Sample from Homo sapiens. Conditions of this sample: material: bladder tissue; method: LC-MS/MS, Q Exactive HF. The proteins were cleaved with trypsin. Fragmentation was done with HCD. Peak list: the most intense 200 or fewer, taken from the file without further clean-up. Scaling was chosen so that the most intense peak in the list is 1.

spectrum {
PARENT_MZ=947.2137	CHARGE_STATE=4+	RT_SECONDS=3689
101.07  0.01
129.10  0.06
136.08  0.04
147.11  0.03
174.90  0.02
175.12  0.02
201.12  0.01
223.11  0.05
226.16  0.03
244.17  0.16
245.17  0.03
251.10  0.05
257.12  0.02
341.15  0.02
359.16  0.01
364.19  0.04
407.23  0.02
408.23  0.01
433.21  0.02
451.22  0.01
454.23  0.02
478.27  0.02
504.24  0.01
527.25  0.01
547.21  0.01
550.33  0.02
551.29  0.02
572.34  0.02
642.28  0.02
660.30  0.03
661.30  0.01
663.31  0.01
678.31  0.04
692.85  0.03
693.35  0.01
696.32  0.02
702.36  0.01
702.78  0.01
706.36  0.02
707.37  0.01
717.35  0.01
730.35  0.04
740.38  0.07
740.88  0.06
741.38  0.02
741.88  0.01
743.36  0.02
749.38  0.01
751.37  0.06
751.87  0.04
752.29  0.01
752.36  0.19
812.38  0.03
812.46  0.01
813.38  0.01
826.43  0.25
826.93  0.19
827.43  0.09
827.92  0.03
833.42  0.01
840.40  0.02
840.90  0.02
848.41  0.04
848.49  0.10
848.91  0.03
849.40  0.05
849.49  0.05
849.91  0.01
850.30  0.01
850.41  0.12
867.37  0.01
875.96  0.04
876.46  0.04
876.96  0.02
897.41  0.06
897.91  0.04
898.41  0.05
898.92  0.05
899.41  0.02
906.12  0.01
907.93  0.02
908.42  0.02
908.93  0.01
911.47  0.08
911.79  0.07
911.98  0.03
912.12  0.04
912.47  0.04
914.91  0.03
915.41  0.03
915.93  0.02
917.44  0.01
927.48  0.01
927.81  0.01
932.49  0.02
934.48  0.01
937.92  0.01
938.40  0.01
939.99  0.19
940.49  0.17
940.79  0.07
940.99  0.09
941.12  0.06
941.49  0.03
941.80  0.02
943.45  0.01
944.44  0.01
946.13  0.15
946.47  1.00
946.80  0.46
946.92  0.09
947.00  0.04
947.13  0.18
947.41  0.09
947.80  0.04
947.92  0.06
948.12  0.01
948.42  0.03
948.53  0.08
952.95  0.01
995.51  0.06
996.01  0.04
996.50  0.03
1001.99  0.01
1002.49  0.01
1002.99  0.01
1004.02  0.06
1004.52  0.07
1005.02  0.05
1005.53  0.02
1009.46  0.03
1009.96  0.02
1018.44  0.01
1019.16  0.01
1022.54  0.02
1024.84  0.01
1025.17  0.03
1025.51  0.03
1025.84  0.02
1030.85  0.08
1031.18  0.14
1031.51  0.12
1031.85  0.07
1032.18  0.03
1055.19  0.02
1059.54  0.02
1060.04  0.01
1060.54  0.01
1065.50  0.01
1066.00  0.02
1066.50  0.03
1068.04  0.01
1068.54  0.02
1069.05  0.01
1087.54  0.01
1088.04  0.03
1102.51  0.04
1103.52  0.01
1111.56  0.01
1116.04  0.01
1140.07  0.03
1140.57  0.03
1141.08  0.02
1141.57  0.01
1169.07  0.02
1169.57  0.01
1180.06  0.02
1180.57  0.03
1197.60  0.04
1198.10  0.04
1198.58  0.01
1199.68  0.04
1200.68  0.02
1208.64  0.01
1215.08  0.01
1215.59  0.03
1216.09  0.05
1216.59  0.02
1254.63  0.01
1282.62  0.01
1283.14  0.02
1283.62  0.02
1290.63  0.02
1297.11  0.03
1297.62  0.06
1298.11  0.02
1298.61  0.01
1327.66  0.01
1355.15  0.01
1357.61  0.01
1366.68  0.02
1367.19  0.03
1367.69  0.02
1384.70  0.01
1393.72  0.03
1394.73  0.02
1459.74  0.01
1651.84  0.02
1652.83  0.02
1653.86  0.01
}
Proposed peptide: SYLSSSAPSSSPAGLDGSQQGAVPGLGPKPGC[+57.0215]TDLGTGPK (prob. 90%)
Modifications: carbamidomethylation on C32; Monoisotopic mass: 3784.8214 Da; Error: +1.1 ppm; Explained intensity: 38%; Protein: LIM domain-containing protein 1 (LIMD1, Q9UGP4); Residues: 343-382; Organism: Homo sapiens; Measured neutral mass: 3784.826 Da; Residues the ladder does not order: S1-Y2, S5-A7, P8-S11, P12-L15, G21-A22, P24-G25, P28-K29, P30-D34, L35-G38
Peak identities: 101.07 -> imm. Q, 129.10 -> y1-H2O, 136.08 -> imm. Y, 147.11 -> y1, 201.12 -> internal LS, 223.11 -> a2, 226.16 -> y2-H2O, 244.17 -> y2, 245.17 -> y2 isotope, 251.10 -> b2, 257.12 -> internal QQ, 359.16 -> internal PSSS, 364.19 -> b3, 433.21 -> b4-H2O, 451.22 -> b4, 454.23 -> internal PAGLD, 527.25 -> internal PSSSPA, 550.33 -> internal PGLGPK, 551.29 -> y17+++, 572.34 -> y6, 678.31 -> b7-H2O, 692.85 -> y14++, 693.35 -> y14++ isotope, 696.32 -> b7, 740.38 -> y15-H2O++, 740.88 -> y15-H2O++ isotope, 741.38 -> y15-H2O++ 2nd isotope, 741.88 -> y15-H2O++ 3rd isotope, 749.38 -> y15++, 826.43 -> y17++, 826.93 -> y17++ isotope, 827.43 -> y17++ 2nd isotope, 875.96 -> y18++, 876.46 -> y18++ isotope, 876.96 -> y18++ 2nd isotope, 939.99 -> y20++, 940.49 -> y20++ isotope, 940.99 -> y20++ 2nd isotope, 941.49 -> y20++ 3rd isotope, 995.51 -> y21-NH3++, 996.01 -> y21-NH3++ isotope, 996.50 -> y21-NH3++ 2nd isotope, 1004.02 -> y21++, 1004.52 -> y21++ isotope, 1005.02 -> y21++ 2nd isotope, 1005.53 -> y21++ 3rd isotope, 1030.85 -> y33+++, 1031.18 -> y33+++ isotope, 1031.51 -> y33+++ 2nd isotope, 1031.85 -> y33+++ 3rd isotope, 1059.54 -> y22-NH3++, 1060.04 -> y22-NH3++ isotope, 1060.54 -> y22-NH3++ 2nd isotope, 1068.04 -> y22++, 1102.51 -> y11, 1103.52 -> y11 isotope, 1111.56 -> y23++, 1140.07 -> y24++, 1140.57 -> y24++ isotope, 1141.08 -> y24++ 2nd isotope, 1141.57 -> y24++ 3rd isotope, 1197.60 -> y25++, 1198.10 -> y25++ isotope, 1327.66 -> y13, 1366.68 -> y29++, 1367.19 -> y29++ isotope, 1367.69 -> y29++ 2nd isotope, 1384.70 -> y14, 1651.84 -> y17, 1652.83 -> y17 isotope